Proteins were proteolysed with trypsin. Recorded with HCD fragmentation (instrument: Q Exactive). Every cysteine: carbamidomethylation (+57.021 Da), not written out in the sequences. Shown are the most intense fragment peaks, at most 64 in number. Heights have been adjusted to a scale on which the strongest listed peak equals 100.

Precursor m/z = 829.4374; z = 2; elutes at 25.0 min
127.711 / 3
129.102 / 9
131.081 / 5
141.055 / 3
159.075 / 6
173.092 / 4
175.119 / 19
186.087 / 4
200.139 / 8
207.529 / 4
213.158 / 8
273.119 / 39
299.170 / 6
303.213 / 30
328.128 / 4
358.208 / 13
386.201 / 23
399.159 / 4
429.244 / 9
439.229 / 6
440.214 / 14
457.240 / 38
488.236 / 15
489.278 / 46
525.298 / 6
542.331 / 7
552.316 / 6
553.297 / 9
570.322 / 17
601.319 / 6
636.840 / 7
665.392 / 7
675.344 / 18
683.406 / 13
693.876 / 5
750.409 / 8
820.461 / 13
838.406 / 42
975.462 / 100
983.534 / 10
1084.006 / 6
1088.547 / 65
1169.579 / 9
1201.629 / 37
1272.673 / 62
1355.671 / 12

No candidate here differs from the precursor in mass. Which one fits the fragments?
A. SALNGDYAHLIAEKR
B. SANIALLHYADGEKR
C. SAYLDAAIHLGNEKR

Candidate B, SANIALLHYADGEKR.

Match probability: 0.99
Ions assigned: 131.08 (a2), 159.08 (b2), 175.12 (y1), 186.09 (internal AN), 273.12 (b3), 299.17 (internal ANI), 303.21 (y2), 358.21 (a4), 386.20 (b4), 429.24 (a5), 439.23 (b5-H2O), 440.21 (b5-NH3), 457.24 (b5), 488.24 (y8^2), 489.28 (y4), 542.33 (a6), 552.32 (b6-H2O), 553.30 (b6-NH3), 570.32 (b6), 601.32 (y10^2), 636.84 (y11^2), 665.39 (b7-H2O), 675.34 (y6), 683.41 (b7), 750.41 (y13^2), 820.46 (b8), 838.41 (y7), 975.46 (y8), 983.53 (b9), 1088.55 (y9), 1169.58 (b11), 1201.63 (y10), 1272.67 (y11), 1355.67 (b13)